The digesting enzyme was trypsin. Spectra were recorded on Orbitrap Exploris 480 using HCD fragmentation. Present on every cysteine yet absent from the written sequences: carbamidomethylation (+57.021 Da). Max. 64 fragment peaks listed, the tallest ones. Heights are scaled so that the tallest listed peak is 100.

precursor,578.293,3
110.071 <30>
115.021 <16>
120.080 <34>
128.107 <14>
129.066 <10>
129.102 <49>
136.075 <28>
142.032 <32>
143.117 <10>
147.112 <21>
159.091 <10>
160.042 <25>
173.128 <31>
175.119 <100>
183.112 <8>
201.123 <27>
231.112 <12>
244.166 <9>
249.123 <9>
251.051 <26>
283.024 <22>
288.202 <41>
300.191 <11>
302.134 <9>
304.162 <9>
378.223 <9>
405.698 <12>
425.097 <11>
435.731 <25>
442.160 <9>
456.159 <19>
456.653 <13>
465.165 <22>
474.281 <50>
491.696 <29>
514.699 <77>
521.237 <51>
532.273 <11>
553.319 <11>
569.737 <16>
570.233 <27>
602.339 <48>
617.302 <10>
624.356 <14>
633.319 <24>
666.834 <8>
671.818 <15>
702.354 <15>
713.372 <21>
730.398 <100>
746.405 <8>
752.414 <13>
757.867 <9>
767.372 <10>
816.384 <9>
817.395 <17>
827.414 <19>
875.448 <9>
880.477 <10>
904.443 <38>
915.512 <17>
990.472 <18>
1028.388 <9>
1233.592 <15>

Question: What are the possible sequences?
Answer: VTEAVDKDELTVEER
Match probability: 0.99
Lower-ranked matches: nothing close

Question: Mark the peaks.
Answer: 173.128 a2; 175.119 y1; 183.112 b2-H2O; 201.123 b2; 302.134 internal TEA; 304.162 y2; 532.273 y4; 617.302 y10(2+); 633.319 y5; 666.834 y11(2+); 702.354 y12(2+); 746.405 y6; 757.867 y13-H2O(2+); 817.395 y14(2+); 875.448 y7; 990.472 y8; 1233.592 y10

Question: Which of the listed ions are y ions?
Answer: y1, y2, y4, y5, y6, y7, y8, y10, y11, y12 and y14.